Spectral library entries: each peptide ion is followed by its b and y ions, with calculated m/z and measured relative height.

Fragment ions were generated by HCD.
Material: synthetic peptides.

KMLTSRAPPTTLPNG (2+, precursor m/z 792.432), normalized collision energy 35
190.082 200 y2
260.143 32 b2
287.135 999 y3
373.227 24 b3
400.219 49 y4
443.252 24 b8^2
474.274 24 b4
542.303 27 b10^2
592.826 68 b11^2
649.368 30 b12^2
717.408 102 b6
788.445 81 b7
796.420 57 y8
1083.598 29 b10
1110.590 27 y11
1184.646 93 b11
1211.638 46 y12
1297.730 134 b12
1324.722 23 y13
1455.762 25 y14

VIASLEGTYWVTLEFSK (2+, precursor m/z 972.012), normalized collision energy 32
213.160 999 b2
284.197 275 b3
371.229 219 b4
510.256 334 y4
623.340 262 y5
724.388 871 y6
823.456 335 y7
1009.535 640 y8
1330.668 900 y11
1459.710 640 y12

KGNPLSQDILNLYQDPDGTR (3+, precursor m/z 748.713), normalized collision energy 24
175.119 142 y1
273.138 68 y5^2
300.167 58 b3
333.188 140 y3
394.680 95 y7^2
420.714 113 b8^2
476.212 272 y8^2
477.256 121 b9^2
510.303 125 b5
532.754 56 y9^2
533.798 205 b10^2
545.268 798 y5
589.775 67 y10^2
590.820 613 b11^2
597.336 47 b6
646.318 42 y11^2
647.362 903 b12^2
660.295 672 y6
725.394 54 b7
728.893 66 b13^2
788.353 945 y7
792.923 44 b14^2
840.421 295 b8
850.436 51 b15^2
951.417 999 y8
953.505 531 b9
1064.501 162 y9
1066.589 277 b10
1178.544 229 y10
1180.632 311 b11
1293.716 170 b12
1456.779 47 b13

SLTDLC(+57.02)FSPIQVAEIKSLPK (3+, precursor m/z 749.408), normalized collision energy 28
147.113 192 y1
201.123 820 b2
244.166 731 y2
302.171 136 b3
417.198 114 b4
444.282 172 y4
530.282 332 b5
572.377 112 y5
685.461 108 y6
705.422 153 y13^2
778.956 98 y14^2
814.503 186 y7
858.971 999 y15^2
885.540 404 y8
984.609 176 y9
1023.551 613 y18^2

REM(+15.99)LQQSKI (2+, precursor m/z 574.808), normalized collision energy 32
132.102 72 y1
260.197 512 y2
286.151 72 b2
337.668 173 b5^2
347.229 215 y3
433.186 174 b3
445.213 151 b7^2
546.270 426 b4
674.329 650 b5
802.388 852 b6
889.420 999 b7